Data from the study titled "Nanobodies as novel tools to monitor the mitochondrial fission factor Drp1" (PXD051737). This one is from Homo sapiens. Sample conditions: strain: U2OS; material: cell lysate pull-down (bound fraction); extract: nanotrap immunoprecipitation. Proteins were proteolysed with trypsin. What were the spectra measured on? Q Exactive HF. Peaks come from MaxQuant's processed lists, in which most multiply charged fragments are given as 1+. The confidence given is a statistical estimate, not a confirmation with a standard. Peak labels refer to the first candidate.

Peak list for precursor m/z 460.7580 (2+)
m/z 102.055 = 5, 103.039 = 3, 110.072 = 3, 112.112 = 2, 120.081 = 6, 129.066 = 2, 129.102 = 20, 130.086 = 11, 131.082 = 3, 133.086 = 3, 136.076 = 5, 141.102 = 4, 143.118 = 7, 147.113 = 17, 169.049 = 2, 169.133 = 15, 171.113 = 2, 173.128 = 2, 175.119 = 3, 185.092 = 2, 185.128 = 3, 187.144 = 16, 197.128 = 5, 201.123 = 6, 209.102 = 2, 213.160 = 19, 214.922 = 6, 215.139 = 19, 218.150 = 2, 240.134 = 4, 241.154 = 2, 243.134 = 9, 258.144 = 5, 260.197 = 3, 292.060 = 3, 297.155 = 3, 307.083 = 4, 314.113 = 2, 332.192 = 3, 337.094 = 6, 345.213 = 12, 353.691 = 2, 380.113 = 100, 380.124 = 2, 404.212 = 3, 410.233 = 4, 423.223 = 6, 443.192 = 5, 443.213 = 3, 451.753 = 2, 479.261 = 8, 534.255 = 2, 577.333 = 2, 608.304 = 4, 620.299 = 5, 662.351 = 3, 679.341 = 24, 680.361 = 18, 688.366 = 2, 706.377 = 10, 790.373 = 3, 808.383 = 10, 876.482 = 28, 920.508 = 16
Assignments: nothing assigned
Match: unknown